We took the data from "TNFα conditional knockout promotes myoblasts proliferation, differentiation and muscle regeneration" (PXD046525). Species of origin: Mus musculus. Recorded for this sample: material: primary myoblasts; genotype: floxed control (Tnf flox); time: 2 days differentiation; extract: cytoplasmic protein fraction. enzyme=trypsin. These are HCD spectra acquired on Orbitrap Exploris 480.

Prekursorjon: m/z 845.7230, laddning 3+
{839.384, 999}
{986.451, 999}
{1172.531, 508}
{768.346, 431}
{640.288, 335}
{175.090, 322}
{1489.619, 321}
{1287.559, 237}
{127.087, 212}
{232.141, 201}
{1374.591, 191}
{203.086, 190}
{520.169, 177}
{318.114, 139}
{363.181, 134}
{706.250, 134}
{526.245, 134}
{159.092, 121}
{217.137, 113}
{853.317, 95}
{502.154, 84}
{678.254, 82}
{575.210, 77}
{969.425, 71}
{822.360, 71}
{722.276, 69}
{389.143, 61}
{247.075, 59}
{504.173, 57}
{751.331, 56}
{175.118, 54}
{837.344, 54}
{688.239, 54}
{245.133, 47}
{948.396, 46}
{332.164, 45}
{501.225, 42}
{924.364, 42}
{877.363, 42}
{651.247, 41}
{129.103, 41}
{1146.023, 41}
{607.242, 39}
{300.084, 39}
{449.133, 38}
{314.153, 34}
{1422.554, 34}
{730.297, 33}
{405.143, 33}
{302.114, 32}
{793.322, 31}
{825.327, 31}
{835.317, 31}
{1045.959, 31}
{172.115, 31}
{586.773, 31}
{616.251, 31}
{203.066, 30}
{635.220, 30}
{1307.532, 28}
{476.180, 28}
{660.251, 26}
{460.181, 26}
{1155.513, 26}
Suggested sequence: MLSLAEQQLVDC[+57.0215]AQAFNN[+0.9840]HGC[+57.0215]K - 85%
Molecular formula: C105H167N31O36S3
Monoisotopic mass: 2534.1352 Da
Precursor mass error: +4.7 ppm
Share of listed intensity explained: 8%
Cleavages seen: 10 of 21
Organism: Mus musculus
Measured neutral mass: 2534.147 Da
Residues the ladder does not order: M1-L2, A5-V10, C12-Q14, H19-K22
Marked peaks: {"y4+": 501.225, "y5+ +N[+0.9840]": 616.251, "y6+ +N": 730.297, "y7+ +F": 877.363, "y8+ +A": 948.396, "y11+ +C[+57.0215]AQ": 1307.532, "y12+ +D": 1422.554, "y18++": 1045.959, "y20++ +SL": 1146.023, "b2+ +ML": 245.133, "b3+ +S": 332.164, "y1-H2O+": 129.103, "b3-H2O+": 314.153, "a2+": 217.137}